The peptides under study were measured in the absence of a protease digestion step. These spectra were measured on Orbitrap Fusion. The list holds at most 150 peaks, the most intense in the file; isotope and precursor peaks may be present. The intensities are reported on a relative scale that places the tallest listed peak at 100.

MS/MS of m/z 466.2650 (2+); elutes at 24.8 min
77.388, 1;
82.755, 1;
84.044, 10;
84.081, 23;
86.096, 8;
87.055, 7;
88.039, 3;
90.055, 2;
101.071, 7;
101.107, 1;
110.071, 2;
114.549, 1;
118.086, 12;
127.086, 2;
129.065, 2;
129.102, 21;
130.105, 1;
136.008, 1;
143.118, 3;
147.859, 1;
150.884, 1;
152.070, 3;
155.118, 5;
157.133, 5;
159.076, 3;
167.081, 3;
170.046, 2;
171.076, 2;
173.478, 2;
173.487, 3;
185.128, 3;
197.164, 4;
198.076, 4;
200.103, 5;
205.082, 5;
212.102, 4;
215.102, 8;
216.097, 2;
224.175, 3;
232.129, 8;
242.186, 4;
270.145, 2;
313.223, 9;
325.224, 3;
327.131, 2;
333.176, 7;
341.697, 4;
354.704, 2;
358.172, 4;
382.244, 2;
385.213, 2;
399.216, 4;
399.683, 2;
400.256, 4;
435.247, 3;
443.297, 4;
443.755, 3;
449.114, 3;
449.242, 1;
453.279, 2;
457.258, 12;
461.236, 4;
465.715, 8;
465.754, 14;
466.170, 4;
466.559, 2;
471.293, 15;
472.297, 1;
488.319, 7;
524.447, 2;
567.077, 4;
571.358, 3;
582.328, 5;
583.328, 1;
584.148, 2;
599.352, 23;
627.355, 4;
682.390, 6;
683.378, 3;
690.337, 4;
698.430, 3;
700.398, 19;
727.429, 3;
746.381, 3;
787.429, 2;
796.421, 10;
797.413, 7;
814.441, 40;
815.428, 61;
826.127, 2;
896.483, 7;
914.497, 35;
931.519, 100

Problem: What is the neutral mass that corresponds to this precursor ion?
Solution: 930.515 Da; that is (m/z − 1.00728) times 2.

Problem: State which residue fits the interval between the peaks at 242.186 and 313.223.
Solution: The gap comes to 71.037. The residue that fits is alanine (A), residue mass 71.037.

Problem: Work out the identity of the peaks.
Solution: 118.09 (y1 +V) | 232.13 (y2 +N) | 333.18 (y3 +T) | 461.24 (y4 +Q) | 690.34 (y7 +ASA) | 242.19 (b2 +KI) | 313.22 (b3 +A) | 400.26 (b4 +S) | 471.29 (b5 +A) | 599.35 (b6 +Q) | 700.40 (b7 +T) | 814.44 (b8 +N) | 215.10 (y2-NH3) | 224.18 (b2-H2O) | 382.24 (b4-H2O) | 453.28 (b5-H2O) | 582.33 (b6-NH3) | 682.39 (b7-H2O) | 683.38 (b7-NH3) | 341.70 (b7-H2O++) | 797.41 (b8-NH3) | 101.11 (a1) | 443.30 (a5) | 571.36 (a6) | 457.26 (precursor-H2O++) | 931.52 (precursor) | 358.17 (internal-ASAQ) | 84.04 (imm. Q-NH3) | 84.08 (imm. K-NH3) | 86.10 (imm. L/I) | 87.06 (imm. N) | 101.07 (imm. Q) | 472.30 (b5 iso1) | 583.33 (b6-NH3 iso1)

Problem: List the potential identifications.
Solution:
- KIASAQTNV | 0.99

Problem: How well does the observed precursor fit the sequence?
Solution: With a calculated m/z of 466.2640, the error comes to +2.1 ppm.

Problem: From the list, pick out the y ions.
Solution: y1, y2, y3, y4 and y7.